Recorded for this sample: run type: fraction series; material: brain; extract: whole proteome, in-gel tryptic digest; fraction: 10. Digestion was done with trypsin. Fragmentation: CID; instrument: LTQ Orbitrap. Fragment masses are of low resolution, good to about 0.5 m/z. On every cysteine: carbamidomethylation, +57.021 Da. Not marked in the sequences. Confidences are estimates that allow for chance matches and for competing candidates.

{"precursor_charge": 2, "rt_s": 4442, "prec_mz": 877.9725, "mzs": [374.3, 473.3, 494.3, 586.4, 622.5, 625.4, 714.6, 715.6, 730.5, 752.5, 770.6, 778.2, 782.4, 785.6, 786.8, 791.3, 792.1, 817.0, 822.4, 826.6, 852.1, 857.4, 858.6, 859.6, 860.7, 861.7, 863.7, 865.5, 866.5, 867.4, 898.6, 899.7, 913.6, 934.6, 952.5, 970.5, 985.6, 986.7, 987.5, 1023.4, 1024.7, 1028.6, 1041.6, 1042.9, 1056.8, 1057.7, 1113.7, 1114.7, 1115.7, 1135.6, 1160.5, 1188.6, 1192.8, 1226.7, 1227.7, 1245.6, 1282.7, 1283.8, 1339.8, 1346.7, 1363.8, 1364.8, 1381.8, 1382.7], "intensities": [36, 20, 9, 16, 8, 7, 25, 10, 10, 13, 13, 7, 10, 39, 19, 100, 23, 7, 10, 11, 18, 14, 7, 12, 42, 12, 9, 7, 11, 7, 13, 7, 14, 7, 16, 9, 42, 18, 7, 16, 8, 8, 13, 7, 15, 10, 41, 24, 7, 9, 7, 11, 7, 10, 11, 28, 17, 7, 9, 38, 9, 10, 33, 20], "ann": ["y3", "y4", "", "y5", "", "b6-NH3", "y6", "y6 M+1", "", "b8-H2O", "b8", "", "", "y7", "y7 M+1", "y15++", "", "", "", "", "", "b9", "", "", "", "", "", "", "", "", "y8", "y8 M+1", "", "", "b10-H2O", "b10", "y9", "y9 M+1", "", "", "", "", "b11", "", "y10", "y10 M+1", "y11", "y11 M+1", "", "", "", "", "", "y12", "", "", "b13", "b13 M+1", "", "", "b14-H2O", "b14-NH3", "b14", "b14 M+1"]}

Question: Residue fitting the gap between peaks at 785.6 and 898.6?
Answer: Peak-to-peak difference 113.0; matches leucine or isoleucine (L/I), residue mass 113.1.

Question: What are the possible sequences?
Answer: SSPQELGASLAQLVAQR
ID confidence: 0.99